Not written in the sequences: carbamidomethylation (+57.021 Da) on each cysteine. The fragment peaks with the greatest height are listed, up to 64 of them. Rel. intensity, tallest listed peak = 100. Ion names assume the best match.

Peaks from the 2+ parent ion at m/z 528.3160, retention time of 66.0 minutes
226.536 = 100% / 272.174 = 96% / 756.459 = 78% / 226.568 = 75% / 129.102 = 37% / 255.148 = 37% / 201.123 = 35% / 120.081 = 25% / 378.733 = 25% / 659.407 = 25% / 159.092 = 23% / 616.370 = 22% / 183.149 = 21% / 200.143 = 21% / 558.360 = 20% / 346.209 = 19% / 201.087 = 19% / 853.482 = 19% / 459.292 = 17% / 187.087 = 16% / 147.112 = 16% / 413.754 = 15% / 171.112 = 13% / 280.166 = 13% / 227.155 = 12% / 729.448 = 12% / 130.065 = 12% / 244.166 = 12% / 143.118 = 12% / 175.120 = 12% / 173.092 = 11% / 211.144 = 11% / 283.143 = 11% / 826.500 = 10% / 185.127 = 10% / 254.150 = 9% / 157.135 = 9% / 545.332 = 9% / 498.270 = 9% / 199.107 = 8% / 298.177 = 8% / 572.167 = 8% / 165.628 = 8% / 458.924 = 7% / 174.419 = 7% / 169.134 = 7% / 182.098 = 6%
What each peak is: 147.112 y1 +K; 346.209 y4 +GAA; 459.292 y5 +L; 558.360 y6 +V; 659.407 y7 +T; 756.459 y8 +P; 378.733 y8^2+; 498.270 b4; 129.102 y1-18; 201.123 y2-17; 272.174 a2; 280.166 internal PTV-18; 298.177 internal PTV; 159.092 immonium W
Ranked matches: {"WLPTVLGAAK": 0.99}
Theoretical neutral mass: 1054.6175 Da; Bond coverage: 6 of 9; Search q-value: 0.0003; Order not shown by the fragments: W1-L2, G7-A9

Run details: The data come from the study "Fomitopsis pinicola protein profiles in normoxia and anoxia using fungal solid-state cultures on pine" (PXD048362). The biological material was derived from Fomitopsis pinicola. Digestion of the proteins employed trypsin. Spectra from Orbitrap Exploris 480.